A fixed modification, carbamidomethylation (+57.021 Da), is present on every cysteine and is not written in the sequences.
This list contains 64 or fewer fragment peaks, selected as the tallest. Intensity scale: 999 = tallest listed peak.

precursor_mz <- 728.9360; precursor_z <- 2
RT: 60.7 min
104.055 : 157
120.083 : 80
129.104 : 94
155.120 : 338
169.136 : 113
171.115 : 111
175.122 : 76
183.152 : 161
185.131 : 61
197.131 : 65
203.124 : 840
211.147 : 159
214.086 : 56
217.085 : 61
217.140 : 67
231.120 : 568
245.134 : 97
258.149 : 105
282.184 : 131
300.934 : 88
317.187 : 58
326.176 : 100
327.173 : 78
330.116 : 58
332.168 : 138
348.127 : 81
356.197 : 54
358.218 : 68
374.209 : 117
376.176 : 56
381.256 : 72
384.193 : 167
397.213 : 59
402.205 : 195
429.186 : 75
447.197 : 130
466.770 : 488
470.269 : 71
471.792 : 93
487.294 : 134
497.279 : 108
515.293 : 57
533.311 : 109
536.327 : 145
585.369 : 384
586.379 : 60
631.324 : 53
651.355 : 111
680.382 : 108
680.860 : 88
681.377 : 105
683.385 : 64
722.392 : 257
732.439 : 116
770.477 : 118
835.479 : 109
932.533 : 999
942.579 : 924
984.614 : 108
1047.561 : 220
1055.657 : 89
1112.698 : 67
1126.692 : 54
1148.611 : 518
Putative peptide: IGSSGLPLFPVELK, probability 0.90
Molecular formula: C69H113N15O19; Calculated mass: 1455.8337 Da; Mass error: +16.3 ppm; Explained intensity: 30%; Bonds covered: 6 of 13; Protein match: 2-succinylbenzoate--CoA ligase (menE, A0AAW8R678); Neutral mass: 1455.857 Da; Order taken from the database: I1-G2, S4-G5, P7-L8, P10-K14
Fragment ions:
104.055 : 157 <?>
120.083 : 80 <imm F>
129.104 : 94 <y1-H2O>
155.120 : 338 <?>
169.136 : 113 <?>
171.115 : 111 <b2>
175.122 : 76 <?>
183.152 : 161 <?>
185.131 : 61 <?>
197.131 : 65 <?>
203.124 : 840 <?>
211.147 : 159 <?>
214.086 : 56 <?>
217.085 : 61 <?>
217.140 : 67 <?>
231.120 : 568 <?>
245.134 : 97 <?>
258.149 : 105 <b3>
282.184 : 131 <?>
300.934 : 88 <?>
317.187 : 58 <?>
326.176 : 100 <PVE internal>
327.173 : 78 <b4-H2O>
330.116 : 58 <?>
332.168 : 138 <?>
348.127 : 81 <?>
356.197 : 54 <?>
358.218 : 68 <PLF internal>
374.209 : 117 <a5>
376.176 : 56 <?>
381.256 : 72 <GLPL internal>
384.193 : 167 <b5-H2O>
397.213 : 59 <?>
402.205 : 195 <b5>
429.186 : 75 <?>
447.197 : 130 <?>
466.770 : 488 <?>
470.269 : 71 <?>
471.792 : 93 <y8++>
487.294 : 134 <a6>
497.279 : 108 <b6-H2O>
515.293 : 57 <b6>
533.311 : 109 <?>
536.327 : 145 <?>
585.369 : 384 <y5>
586.379 : 60 <?>
631.324 : 53 <?>
651.355 : 111 <?>
680.382 : 108 <?>
680.860 : 88 <?>
681.377 : 105 <?>
683.385 : 64 <PLFPVE internal>
722.392 : 257 <?>
732.439 : 116 <y6>
770.477 : 118 <?>
835.479 : 109 <?>
932.533 : 999 <?>
942.579 : 924 <y8>
984.614 : 108 <?>
1047.561 : 220 <?>
1055.657 : 89 <y9>
1112.698 : 67 <?>
1126.692 : 54 <?>
1148.611 : 518 <?>

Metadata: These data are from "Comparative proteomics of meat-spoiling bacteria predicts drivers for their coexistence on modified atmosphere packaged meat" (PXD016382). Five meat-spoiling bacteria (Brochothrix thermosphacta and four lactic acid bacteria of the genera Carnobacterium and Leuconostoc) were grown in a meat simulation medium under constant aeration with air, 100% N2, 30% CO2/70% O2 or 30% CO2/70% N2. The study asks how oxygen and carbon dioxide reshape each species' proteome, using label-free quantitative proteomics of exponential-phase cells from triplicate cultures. Sample conditions: material: bacterial cells; medium: meat simulation medium; time: exponential growth phase. The protease used was trypsin. Which instrument and fragmentation? Q Exactive HF-X and HCD.